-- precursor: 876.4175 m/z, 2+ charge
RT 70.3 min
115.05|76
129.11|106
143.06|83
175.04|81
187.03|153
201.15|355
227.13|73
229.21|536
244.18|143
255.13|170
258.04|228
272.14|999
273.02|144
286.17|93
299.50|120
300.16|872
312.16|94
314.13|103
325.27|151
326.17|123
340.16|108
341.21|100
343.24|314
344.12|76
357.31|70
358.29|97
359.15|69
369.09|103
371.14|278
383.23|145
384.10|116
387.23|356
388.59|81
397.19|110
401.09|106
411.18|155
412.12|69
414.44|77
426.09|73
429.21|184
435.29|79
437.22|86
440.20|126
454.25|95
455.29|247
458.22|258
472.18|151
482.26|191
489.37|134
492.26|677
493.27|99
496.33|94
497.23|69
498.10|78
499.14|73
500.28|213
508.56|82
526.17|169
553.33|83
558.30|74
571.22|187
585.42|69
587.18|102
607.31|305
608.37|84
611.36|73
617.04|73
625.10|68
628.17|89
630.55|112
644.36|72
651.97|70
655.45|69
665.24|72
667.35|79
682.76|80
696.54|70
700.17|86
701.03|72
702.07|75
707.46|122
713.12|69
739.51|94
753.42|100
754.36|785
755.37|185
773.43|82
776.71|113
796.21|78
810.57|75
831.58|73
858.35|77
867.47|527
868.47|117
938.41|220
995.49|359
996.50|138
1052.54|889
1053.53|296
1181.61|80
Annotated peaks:
175.04  y1
435.29  y3
492.26  y4
607.31  y5
754.36  y6
938.41  y8
995.49  y9
1052.54  y10
1181.61  y11
229.21  b2
300.16  b3
371.14  b4
500.28  b5
571.22  b6
255.13  y2-NH3
482.26  b5-H2O
553.33  b6-H2O
201.15  a2
343.24  a4
472.18  a5
272.14  y2 or a3
493.27  y4 M+1
608.37  y5 M+1
755.37  y6 M+1
996.50  y9 M+1
1053.53  y10 M+1
Leading candidate: LDAAEAEGGAIFDGYPR - 99%
Modified residues: none | Molecular formula: C77H114N20O27 | Bonds covered: 13 of 16 | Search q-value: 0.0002 | Protein match: Adenylate kinase (adk, A0ABU5LVV6) | Location: 72-88 | Precursor neutral mass: 1750.820 Da

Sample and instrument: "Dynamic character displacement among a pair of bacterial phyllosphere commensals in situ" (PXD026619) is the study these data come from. The study covers Rhizobium sp. Leaf68 and Sphingomonas sp. Leaf257. Peptides were generated by digestion with trypsin. Note that the data were acquired on Orbitrap Fusion with HCD fragmentation. Fragments were measured at unit resolution, so match them within 0.5 m/z.